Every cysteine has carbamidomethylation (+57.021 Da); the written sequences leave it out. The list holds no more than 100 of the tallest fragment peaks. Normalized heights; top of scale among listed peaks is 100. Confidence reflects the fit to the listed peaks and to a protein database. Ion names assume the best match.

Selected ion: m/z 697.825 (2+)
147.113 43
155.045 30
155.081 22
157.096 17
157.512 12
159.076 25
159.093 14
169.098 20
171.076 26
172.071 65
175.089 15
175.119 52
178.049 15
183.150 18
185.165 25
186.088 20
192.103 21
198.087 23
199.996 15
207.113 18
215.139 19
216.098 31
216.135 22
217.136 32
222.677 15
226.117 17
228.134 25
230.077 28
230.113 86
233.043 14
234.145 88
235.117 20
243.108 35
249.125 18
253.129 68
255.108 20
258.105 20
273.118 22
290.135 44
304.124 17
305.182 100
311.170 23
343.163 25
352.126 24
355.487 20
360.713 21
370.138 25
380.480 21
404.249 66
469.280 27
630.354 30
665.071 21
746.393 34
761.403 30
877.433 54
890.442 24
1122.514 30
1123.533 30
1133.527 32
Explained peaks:
147.113 y1
155.045 b2-NH3
172.071 b2
198.087 internal TGG-H2O
216.098 internal TGG
216.135 y2-H2O
234.145 y2
255.108 b3-H2O
273.118 b3
305.182 y3
343.163 internal DNI
370.138 b5-NH3
404.249 y4
746.393 y7
877.433 y8
1122.514 y11
Plausible peptides: {"GNTGGMMDNIVASK": 0.99}
Theoretical neutral mass: 1393.6330 Da; Backbone bonds with an ion: 8 of 13; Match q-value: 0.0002; From protein: ATP citrate synthase (MMYC01_202379, A0A175W850); Taxon: Madurella mycetomatis; Observed mass: 1393.635 Da; Stretches of unproven order: G1-N2, G4-M6, D8-I10

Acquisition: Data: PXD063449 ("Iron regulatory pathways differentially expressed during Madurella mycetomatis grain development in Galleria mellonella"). The sample originates from Madurella mycetomatis. The sample: strain: MM55; material: mycelia; treatment: iron limitation; time: 7 days; medium: iron-deplete yeast nitrogen base with glucose and glutamine, pH 6.5; extract: SDS lysate, FASP tryptic digest. Proteolytic enzyme: trypsin. The fragmentation method was HCD, and the measurements were made on Q Exactive.